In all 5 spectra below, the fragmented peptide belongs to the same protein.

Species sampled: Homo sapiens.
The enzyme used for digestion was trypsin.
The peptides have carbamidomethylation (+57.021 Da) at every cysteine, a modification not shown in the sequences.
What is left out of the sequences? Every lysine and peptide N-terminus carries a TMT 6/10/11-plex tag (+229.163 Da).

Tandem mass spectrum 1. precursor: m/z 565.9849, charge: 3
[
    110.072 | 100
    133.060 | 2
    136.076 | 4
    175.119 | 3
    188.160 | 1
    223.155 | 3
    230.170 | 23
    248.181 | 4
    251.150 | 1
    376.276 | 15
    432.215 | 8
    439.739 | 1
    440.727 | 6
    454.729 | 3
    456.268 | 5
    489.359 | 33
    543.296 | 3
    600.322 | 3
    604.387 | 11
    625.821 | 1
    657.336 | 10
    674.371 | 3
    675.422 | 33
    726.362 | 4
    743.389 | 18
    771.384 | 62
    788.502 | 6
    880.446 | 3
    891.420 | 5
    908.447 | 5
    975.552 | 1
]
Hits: {"PESGGNHIADLK": "almost certain"}
Fragment assignments:
* 376.276 = y1
* 489.359 = y2
* 604.387 = y3
* 675.422 = y4
* 788.502 = y5
* 456.268 = b2
* 543.296 = b3
* 600.322 = b4
* 657.336 = b5
* 771.384 = b6
* 908.447 = b7
* 454.729 = b7(2+)
* 891.420 = b7-17
* 743.389 = a6
* 880.446 = a7
* 223.155 = HI-28 internal
* 251.150 = HI internal
* 110.072 = imm H
* 230.170 = intact tag

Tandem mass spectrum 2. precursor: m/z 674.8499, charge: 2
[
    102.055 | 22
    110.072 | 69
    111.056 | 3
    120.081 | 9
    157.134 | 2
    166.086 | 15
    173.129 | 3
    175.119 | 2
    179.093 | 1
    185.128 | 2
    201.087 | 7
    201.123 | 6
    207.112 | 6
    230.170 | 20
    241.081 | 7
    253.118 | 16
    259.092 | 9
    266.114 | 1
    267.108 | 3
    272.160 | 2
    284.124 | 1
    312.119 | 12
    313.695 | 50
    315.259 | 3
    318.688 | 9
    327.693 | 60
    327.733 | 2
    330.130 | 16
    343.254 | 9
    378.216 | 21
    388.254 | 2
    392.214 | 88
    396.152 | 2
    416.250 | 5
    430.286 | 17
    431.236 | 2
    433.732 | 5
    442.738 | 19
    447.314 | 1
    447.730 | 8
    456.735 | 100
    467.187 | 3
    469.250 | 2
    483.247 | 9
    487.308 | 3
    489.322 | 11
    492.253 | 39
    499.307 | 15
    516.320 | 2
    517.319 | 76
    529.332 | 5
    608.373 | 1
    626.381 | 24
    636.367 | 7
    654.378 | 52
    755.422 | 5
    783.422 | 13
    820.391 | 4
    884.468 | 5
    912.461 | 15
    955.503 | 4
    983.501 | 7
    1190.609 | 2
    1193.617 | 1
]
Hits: {"LSSHEEALSF": "almost certain"}
Fragment assignments:
* 166.086 = y1
* 253.118 = y2
* 343.254 = b1
* 430.286 = b2
* 517.319 = b3
* 654.378 = b4
* 783.422 = b5
* 392.214 = b5(2+)
* 912.461 = b6
* 456.735 = b6(2+)
* 983.501 = b7
* 492.253 = b7(2+)
* 499.307 = b3-18
* 636.367 = b4-18
* 447.730 = b6-18(2+)
* 483.247 = b7-18(2+)
* 315.259 = a1
* 489.322 = a3
* 626.381 = a4
* 755.422 = a5
* 884.468 = a6
* 955.503 = a7
* 157.134 = AL-28 internal
* 173.129 = LS-28 internal
* 185.128 = AL internal
* 201.087 = EA internal
* 201.123 = LS internal
* 241.081 = EE-18 internal
* 259.092 = EE internal
* 267.108 = HE internal
* 272.160 = ALS internal
* 312.119 = EEA-18 internal
* 330.130 = EEA internal
* 396.152 = HEE internal
* 467.187 = HEEA internal
* 102.055 = imm E
* 110.072 = imm H
* 120.081 = imm F
* 230.170 = intact tag

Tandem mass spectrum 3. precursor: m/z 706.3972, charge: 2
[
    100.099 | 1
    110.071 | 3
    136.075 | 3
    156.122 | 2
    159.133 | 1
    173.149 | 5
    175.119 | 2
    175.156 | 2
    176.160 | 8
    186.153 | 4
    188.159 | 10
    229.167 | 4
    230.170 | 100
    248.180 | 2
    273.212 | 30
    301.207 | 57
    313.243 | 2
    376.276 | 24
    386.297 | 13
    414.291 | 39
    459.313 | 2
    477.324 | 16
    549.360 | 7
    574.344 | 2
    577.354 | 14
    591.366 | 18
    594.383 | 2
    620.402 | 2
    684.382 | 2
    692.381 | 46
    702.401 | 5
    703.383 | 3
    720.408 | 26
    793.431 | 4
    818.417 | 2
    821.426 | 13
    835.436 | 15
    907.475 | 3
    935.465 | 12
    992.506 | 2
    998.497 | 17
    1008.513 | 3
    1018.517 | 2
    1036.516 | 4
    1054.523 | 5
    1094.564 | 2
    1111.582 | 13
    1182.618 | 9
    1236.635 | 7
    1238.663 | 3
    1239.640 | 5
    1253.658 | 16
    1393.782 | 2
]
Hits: {"ALYDENTK": "almost certain"}
Fragment assignments:
* 376.276 = y1
* 477.324 = y2
* 591.366 = y3
* 720.408 = y4
* 835.436 = y5
* 998.497 = y6
* 1111.582 = y7
* 301.207 = b1
* 414.291 = b2
* 577.354 = b3
* 692.381 = b4
* 821.426 = b5
* 935.465 = b6
* 1036.516 = b7
* 459.313 = y2-18
* 574.344 = y3-17
* 702.401 = y4-18
* 703.383 = y4-17
* 818.417 = y5-17
* 1094.564 = y7-17
* 273.212 = a1
* 386.297 = a2
* 549.360 = a3
* 793.431 = a5
* 907.475 = a6
* 136.075 = imm Y
* 230.170 = intact tag

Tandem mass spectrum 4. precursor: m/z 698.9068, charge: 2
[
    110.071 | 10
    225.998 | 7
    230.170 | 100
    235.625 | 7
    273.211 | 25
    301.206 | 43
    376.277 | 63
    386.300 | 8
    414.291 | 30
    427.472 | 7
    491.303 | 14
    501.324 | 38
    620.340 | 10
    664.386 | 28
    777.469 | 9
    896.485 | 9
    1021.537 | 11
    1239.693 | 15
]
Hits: {"ALSYLEDK": "almost certain"}
Fragment assignments:
* 376.277 = y1
* 491.303 = y2
* 620.340 = y3
* 896.485 = y5
* 301.206 = b1
* 414.291 = b2
* 501.324 = b3
* 664.386 = b4
* 777.469 = b5
* 1021.537 = b7
* 273.211 = a1
* 386.300 = a2
* 230.170 = intact tag

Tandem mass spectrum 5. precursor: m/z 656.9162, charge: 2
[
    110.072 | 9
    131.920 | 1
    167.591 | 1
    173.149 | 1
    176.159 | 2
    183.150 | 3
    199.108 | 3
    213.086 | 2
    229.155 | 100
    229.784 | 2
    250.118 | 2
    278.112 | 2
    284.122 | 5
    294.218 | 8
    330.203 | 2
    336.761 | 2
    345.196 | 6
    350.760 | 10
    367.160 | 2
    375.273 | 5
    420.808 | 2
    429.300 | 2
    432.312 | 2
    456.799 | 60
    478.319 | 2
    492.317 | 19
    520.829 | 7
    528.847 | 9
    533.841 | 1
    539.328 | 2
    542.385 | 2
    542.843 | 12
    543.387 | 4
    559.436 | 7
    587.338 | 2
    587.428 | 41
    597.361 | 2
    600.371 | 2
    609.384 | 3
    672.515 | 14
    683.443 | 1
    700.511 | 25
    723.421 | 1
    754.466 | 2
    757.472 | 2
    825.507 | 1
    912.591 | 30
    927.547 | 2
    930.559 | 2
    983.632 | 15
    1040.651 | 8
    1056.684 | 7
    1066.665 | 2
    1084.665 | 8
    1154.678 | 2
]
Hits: {"KIPDATPL": "highly likely"}
Fragment assignments:
* 229.155 = y2
* 330.203 = y3
* 587.428 = b1
* 700.511 = b2
* 912.591 = b4
* 456.799 = b4(2+)
* 983.632 = b5
* 492.317 = b5(2+)
* 1084.665 = b6
* 542.843 = b6(2+)
* 1066.665 = b6-18
* 533.841 = b6-18(2+)
* 559.436 = a1
* 672.515 = a2
* 1056.684 = a6
* 199.108 = TP internal
* 213.086 = PD internal
* 284.122 = PDA internal

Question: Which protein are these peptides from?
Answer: Tyrosine-protein kinase JAK1 (JAK1, P23458).

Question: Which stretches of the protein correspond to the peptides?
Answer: ALYDENTK (79-86), KIPDATPL (142-149), LSSHEEALSF (396-405), ALSYLEDK (701-708), PESGGNHIADLK (912-923).

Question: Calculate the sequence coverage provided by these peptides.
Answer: Residues covered: 46; residues in the protein: 1154; coverage: 4%.